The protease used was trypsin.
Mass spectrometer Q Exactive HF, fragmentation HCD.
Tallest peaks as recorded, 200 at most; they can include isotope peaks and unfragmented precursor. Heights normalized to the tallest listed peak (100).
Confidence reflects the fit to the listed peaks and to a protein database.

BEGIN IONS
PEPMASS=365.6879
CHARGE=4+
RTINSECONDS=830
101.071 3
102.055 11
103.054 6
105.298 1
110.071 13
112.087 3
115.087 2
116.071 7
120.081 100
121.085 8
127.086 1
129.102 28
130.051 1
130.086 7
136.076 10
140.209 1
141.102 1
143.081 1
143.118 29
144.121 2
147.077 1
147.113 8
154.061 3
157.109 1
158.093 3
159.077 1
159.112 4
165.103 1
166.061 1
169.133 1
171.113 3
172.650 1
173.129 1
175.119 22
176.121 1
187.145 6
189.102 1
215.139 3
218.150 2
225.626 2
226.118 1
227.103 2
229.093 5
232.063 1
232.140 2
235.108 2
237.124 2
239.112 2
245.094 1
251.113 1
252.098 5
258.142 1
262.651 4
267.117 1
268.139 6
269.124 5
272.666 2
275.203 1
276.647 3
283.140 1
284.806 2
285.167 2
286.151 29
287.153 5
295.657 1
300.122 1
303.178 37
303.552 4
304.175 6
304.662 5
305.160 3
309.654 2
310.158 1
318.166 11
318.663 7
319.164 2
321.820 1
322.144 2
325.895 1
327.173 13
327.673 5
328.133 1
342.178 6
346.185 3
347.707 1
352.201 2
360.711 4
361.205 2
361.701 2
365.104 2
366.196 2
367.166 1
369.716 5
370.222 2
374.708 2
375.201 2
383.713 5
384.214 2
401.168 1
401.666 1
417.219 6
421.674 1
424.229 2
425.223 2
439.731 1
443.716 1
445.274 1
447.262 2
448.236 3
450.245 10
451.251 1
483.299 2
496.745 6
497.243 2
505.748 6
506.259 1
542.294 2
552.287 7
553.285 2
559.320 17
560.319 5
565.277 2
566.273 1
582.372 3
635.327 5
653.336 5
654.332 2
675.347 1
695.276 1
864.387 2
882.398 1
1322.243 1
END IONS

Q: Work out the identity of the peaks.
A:
| m/z | ion |
|---|---|
| 101.071 | Imm-Q |
| 102.055 | Imm-E |
| 110.071 | Imm-H |
| 112.087 | Imm-R-NH3 |
| 120.081 | Imm-F |
| 121.085 | Imm-F iso1 |
| 157.109 | y1-H2O+ |
| 158.093 | y1-NH3+ |
| 175.119 | y1+ |
| 176.121 | y1+ iso1 |
| 187.145 | int TL-CO |
| 215.139 | int TL |
| 225.626 | y3++ |
| 239.112 | int TH |
| 268.139 | b5-NH3++ |
| 276.647 | b5++ |
| 283.140 | y4++ |
| 285.167 | y2-H2O+ |
| 286.151 | y2-NH3+ |
| 287.153 | y2-NH3+ iso1 |
| 303.178 | y2+ |
| 318.166 | b6-H2O++ |
| 318.663 | b6-NH3++ |
| 319.164 | b6-NH3++ iso1 |
| 327.173 | b6++ |
| 327.673 | b6++ iso1 |
| 352.201 | int HTL |
| 374.708 | b7-H2O++ |
| 375.201 | b7-NH3++ |
| 383.713 | b7++ |
| 384.214 | b7++ iso1 |
| 448.236 | b8++ |
| 450.245 | y3+ |
| 451.251 | y3+ iso1 |
| 496.745 | b9-H2O++ |
| 497.243 | b9-H2O++ iso1 |
| 505.748 | b9++ |
| 552.287 | b5+ |
| 553.285 | b5+ iso1 |
| 565.277 | y4+ |
| 635.327 | b6-H2O+ |
| 653.336 | b6+ |

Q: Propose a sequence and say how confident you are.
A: KGQTHTLEDFQR (confidence 99%)

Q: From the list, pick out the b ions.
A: b5, b6, b7, b8 and b9.

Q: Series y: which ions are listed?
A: y1, y2, y3 and y4.

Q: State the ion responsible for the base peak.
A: m/z 120.081 represents Imm-F, namely the immonium ion of phenylalanine.

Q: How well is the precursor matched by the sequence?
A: Against the calculated m/z of 365.6877, the error is +0.7 ppm.